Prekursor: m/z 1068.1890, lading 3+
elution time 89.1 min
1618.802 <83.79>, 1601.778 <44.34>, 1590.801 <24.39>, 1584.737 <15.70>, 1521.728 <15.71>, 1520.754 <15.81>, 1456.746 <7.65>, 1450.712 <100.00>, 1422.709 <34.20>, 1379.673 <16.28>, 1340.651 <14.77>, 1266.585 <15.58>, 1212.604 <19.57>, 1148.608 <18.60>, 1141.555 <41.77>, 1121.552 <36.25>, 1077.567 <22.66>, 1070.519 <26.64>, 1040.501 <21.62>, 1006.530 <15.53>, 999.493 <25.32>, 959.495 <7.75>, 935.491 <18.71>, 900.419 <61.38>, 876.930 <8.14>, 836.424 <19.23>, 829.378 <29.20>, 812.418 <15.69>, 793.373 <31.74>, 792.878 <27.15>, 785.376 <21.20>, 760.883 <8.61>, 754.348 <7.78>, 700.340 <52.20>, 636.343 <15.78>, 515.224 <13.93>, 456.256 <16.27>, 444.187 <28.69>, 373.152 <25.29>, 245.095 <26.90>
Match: LGAEEERPGTPELAPAPM[+15.9949]QAAAVAEPM[+15.9949]PSPR, probability 99%
PTMs: oxidation on M18 and oxidation on M27
Molecular formula: C136H220N38O47S2
Precursor mass error: +0.5 ppm
Explained intensity: 91%
Backbone bonds with an ion: 16 of 30
From protein: SH3 and multiple ankyrin repeat domains protein 3 (Shank3, Q4ACU6)
Position in protein: 1225-1255
Protein's organism: Mus musculus
Observed mass: 3201.545 Da
Peak identities: 1450.712 (b14); 1618.802 (b16); 900.419 (y8); 700.340 (y6); 1601.778 (b16-NH3); 1141.555 (y11); 1422.709 (b28^2+); 793.373 (y15^2+ M+1); 829.378 (y7); 444.187 (int. APM[+15.9949]Q); 792.878 (y15^2+); 245.095 (int. PM[+15.9949]); 1070.519 (y10); 999.493 (y9); 373.152 (int. PM[+15.9949]Q); 1590.801 (a16); 1077.567 (y11-CH4SO); 1040.501 (b10); 785.376 (b7); 1212.604 (y12); 836.424 (y8-CH4SO); 935.491 (y9-CH4SO); 1148.608 (y12-CH4SO); 1379.673 (b13); 456.256 (y4); 1520.754 (y15-CH4SO); 636.343 (y6-CH4SO); 1584.737 (y15); 1266.585 (b12); 1006.530 (y10-CH4SO); 1340.651 (y13); 515.224 (int. PM[+15.9949]QAA); 876.930 (y17^2+)

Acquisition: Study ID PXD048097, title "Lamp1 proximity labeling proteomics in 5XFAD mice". Species of origin: Mus musculus. Experimental condition: treatment: proximity labeling with Lamp1 bait. The protein sample was treated with trypsin for digestion. How were the spectra acquired? On Q Exactive, using HCD.